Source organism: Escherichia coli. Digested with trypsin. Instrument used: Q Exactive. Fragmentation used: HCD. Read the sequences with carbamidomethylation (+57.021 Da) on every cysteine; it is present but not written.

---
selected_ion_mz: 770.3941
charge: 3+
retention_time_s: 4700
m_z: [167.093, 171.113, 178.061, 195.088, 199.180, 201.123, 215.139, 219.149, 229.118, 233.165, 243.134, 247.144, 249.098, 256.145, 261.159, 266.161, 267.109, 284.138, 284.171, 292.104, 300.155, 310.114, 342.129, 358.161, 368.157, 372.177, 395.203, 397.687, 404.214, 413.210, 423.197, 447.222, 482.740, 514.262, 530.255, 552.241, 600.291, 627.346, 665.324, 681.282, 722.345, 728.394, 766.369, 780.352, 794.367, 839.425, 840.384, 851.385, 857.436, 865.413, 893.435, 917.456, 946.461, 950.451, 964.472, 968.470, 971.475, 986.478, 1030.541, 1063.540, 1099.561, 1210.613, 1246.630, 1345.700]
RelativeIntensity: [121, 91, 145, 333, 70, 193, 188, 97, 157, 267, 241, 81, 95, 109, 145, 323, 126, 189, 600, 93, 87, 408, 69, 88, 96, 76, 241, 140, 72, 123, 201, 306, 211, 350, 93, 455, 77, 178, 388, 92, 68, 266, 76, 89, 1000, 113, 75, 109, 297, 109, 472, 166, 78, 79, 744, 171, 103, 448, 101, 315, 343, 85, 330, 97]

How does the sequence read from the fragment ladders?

Precursor at m/z 770.3941 and 3+, hence neutral mass 2308.160 Da.

From a start of water plus a proton (19.018), the y ions read from the C-terminal end:
y2 284.171: +265.153 = maybe H + K; order not shown
y3 413.210: +129.039 = E
y4 514.262: +101.052 = T
y5 627.346: +113.084 = L/I
y6 728.394: +101.048 = T
y7 857.436: +129.042 = E
y8 986.478: +129.042 = E
y9 1099.561: +113.083 = L/I
y10 1246.630: +147.069 = F
y11 1345.700: +99.070 = V
Delta mass, final y ion to intact peptide (MH+): 963.47 = residues left unassigned

b series, N-terminal residue first, counted from a proton (1.007):
b2 195.088: +194.081 = maybe G + H; order not shown
b3 310.114: +115.026 = D
b4 423.197: +113.083 = L/I
b5 552.241: +129.044 = E
b6 665.324: +113.083 = L/I
b7 794.367: +129.043 = E
b8 893.435: +99.068 = V
b9 964.472: +71.037 = A
b10 1063.540: +99.068 = V
b11 1210.613: +147.073 = F

These singly charged ions give only part of the sequence: [194.081]DLELEVAVFLEETLTE[265.153]. L stands for leucine or isoleucine, which have the same mass.

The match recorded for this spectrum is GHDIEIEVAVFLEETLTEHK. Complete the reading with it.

194.081 = GH (calculated 194.080)
265.153 = HK (calculated 265.154)
Total: 2308.159 Da calculated, 2308.160 Da from the precursor.

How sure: 99%
Fragment assignments: [(284.171, "y2"), (413.210, "y3"), (514.262, "y4"), (627.346, "y5"), (728.394, "y6"), (857.436, "y7"), (986.478, "y8"), (1099.561, "y9"), (1246.630, "y10"), (1345.700, "y11"), (195.088, "b2"), (310.114, "b3"), (423.197, "b4"), (552.241, "b5"), (665.324, "b6"), (794.367, "b7"), (397.687, "b7^2"), (893.435, "b8"), (447.222, "b8^2"), (964.472, "b9"), (482.740, "b9^2"), (1063.540, "b10"), (1210.613, "b11"), (266.161, "y2-18"), (395.203, "y3-18"), (839.425, "y7-18"), (968.470, "y8-18"), (292.104, "b3-18"), (946.461, "b9-18"), (167.093, "a2"), (766.369, "a7"), (171.113, "internal VA"), (201.123, "internal DI-28"), (215.139, "internal TL"), (219.149, "internal VF-28"), (229.118, "internal DI"), (233.165, "internal FL-28"), (243.134, "internal IE"), (247.144, "internal VF"), (249.098, "internal EH-18"), (261.159, "internal FL"), (267.109, "internal EH"), (300.155, "internal EVA"), (358.161, "internal DIE"), (368.157, "internal TEH"), (372.177, "internal EIE")]